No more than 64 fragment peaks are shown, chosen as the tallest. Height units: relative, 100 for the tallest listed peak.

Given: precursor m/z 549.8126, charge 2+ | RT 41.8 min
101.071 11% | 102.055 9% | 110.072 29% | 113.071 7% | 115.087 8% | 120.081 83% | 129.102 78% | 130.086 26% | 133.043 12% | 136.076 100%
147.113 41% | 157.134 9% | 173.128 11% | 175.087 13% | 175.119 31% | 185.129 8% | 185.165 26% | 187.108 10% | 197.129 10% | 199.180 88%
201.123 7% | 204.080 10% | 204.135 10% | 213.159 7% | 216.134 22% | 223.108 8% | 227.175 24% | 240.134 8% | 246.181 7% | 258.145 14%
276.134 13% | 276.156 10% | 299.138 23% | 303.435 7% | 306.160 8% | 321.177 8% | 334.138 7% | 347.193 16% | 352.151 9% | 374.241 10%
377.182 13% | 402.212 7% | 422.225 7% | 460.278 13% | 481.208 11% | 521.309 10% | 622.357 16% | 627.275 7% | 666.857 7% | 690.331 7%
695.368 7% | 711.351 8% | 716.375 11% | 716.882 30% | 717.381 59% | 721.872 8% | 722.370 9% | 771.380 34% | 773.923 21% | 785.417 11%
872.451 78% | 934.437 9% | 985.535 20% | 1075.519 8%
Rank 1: ILSYTFQVK 99%
PTMs: none
Calculated monoisotopic mass: 1097.6121 Da
Precursor error: -1.3 ppm
Cleavages seen: 8 of 8
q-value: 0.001
Order taken from the database: none
Fragment annotation: {"101.07": "Imm-Q", "120.08": "Imm-F", "129.10": "y1-H2O", "130.09": "y1-NH3", "136.08": "Imm-Y", "147.11": "y1", "173.13": "LS-CO internal", "199.18": "a2", "201.12": "LS internal", "227.18": "b2", "246.18": "y2", "276.13": "FQ internal", "334.14": "SYT-H2O internal", "352.15": "SYT internal", "374.24": "y3", "377.18": "TFQ internal", "521.31": "y4", "622.36": "y5", "785.42": "y6", "872.45": "y7", "985.54": "y8"}

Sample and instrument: For digestion, trypsin was used. Analysis was carried out on Q Exactive HF-X.